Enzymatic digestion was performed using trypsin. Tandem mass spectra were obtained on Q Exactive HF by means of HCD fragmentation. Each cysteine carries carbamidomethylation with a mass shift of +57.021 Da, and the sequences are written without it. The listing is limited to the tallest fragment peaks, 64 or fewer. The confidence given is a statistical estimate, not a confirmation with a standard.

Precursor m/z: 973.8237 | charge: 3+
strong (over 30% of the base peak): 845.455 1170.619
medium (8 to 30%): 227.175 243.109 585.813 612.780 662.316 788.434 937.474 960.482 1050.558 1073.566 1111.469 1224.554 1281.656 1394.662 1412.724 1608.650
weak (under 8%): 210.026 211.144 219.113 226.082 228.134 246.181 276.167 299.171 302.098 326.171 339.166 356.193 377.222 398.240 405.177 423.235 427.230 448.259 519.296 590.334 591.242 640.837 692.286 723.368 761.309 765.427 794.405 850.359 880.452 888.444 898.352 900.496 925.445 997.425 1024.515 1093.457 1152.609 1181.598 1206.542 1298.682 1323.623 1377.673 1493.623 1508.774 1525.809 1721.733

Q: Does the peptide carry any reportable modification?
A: Yes, the peptide is modified: deamidation on N3.

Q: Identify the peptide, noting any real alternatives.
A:
1. AFN[Deamidated]ADATSAFGGIVALNQPLDGPTAAAMVK (0.95)

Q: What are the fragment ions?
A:
- PL internal, 211.14
- b2, 219.11
- LN internal, 228.13
- NQ internal, 243.11
- y2, 246.18
- ALN internal, 299.17
- N[Deamidated]AD internal, 302.10
- PLD internal, 326.17
- LNQ internal, 356.19
- y3, 377.22
- VALN internal, 398.24
- b4, 405.18
- y9++, 423.24
- ALNQ internal, 427.23
- y4, 448.26
- y5, 519.30
- y12++, 585.81
- y6, 590.33
- b6, 591.24
- y13-H2O++, 640.84
- b7, 692.29
- b8-H2O, 761.31
- y8, 788.43
- y9, 845.46
- b9, 850.36
- y10, 960.48
- b10, 997.43
- y11, 1073.57
- b12-H2O, 1093.46
- b12, 1111.47
- y12-H2O, 1152.61
- y12, 1170.62
- b13-H2O, 1206.54
- b13, 1224.55
- y13-NH3, 1281.66
- y13, 1298.68
- b14, 1323.62
- b15, 1394.66
- y14, 1412.72
- y15-NH3, 1508.77
- y15, 1525.81